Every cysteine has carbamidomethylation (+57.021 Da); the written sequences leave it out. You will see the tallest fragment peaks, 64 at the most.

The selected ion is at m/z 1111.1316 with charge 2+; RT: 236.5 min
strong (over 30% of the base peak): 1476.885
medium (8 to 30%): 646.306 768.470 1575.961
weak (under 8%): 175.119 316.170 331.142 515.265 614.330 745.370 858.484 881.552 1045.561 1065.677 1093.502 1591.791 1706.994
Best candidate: ALMAQMVPNSIAILPAAAVAIR [0.90]
Elemental formula: C99H173N27O26S2; Theoretical neutral mass: 2220.2487 Da; Mass error: -0.0 ppm; Matched intensity: 91%; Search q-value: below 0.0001; Species: Pseudomonas putida; Order not fixed by the main ion series: A1-M3, A4-Q5, P8-I11, A12-I13, P15-I21
Peak annotations: {"y15+": 1476.89, "y8+": 768.47, "b6+": 646.31, "y16+": 1575.96, "y11+": 1065.68, "b7+": 745.37, "internal MAQ": 331.14, "y9+": 881.55, "b5+": 515.27, "y17+": 1706.99, "b3+": 316.17, "y1+": 175.12}

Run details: Sample source (organism): Pseudomonas putida KT2440. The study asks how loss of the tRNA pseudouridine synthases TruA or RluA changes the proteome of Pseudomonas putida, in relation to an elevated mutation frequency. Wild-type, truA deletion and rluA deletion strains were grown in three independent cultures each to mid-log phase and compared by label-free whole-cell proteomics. Recorded for this sample: strain: PaW85 (KT2440 isogenic); material: whole cells; genotype: wild type; medium: M9 glucose + casamino acids; time: mid-log phase. Digest: trypsin. Note that the instrument was LTQ Orbitrap XL.